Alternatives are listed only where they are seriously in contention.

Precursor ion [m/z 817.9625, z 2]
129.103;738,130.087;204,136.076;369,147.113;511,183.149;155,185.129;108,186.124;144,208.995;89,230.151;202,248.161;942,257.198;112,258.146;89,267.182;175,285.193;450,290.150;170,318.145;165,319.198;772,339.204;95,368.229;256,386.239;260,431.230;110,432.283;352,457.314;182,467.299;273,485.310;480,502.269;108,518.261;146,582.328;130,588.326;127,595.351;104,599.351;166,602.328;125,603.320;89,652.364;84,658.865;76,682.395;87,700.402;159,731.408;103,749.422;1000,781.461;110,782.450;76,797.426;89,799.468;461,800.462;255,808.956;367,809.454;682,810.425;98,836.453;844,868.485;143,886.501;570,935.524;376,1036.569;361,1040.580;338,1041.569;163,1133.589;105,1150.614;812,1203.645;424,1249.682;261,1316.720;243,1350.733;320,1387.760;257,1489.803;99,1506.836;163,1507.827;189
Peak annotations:
ion	m/z
y7+	749.422
y2+	248.161
y8+	836.453
y11+	1150.614
y3+	319.198
y1-H2O+	129.103
precursor-NH3++	809.454
b9+	886.501
y1+	147.113
b5+	485.310
b8+	799.468
b3+	285.193
b12+	1203.645
y9+	935.524
immonium Y	136.076
precursor-H2O++	808.956
y10+	1036.569
y4+	432.283
b11+	1040.580
y13+	1350.733
b5-H2O+	467.299
y12+	1249.682
b4+	386.239
b14+	1387.760
b4-H2O+	368.229
b13+	1316.720
y1-NH3+	130.087
y2-H2O+	230.151
a5+	457.314
b3-H2O+	267.182
b6+	599.351
PGY internal	318.145
b7+	700.402
b2+	186.124
b9-H2O+	868.485
b6-NH3+	582.328
b12++	602.328
a3+	257.198
PGYL internal	431.230
b8-H2O+	781.461
PGYLA internal	502.269
LA internal	185.129
y11-NH3+	1133.589
y5+	595.351
y7-H2O+	731.408
y15-NH3+	1489.803
GVT internal	258.146
b7-H2O+	682.395
y6+	652.364
b13++	658.865
b8-NH3+	782.450
Putative IDs:
* KGVTVNTVSPGYLATK (confident)
Elemental formula: C73H123N19O23; Precursor mass error: +4.0 ppm; Explained intensity: 90%; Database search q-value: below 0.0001

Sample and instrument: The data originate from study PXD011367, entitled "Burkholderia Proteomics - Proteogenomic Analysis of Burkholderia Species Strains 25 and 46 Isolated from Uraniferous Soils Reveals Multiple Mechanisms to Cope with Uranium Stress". Source species: Burkholderia sp. H5.7(2011). Sample details: strain: SRS-46; genome: SAMN08567954; material: cells; treatment: uranyl nitrate; dose: 1000 µM uranium; time: 1 day; medium: 4 M medium with 0.04% yeast extract. Proteins were subjected to digestion with trypsin. The data come from Q Exactive.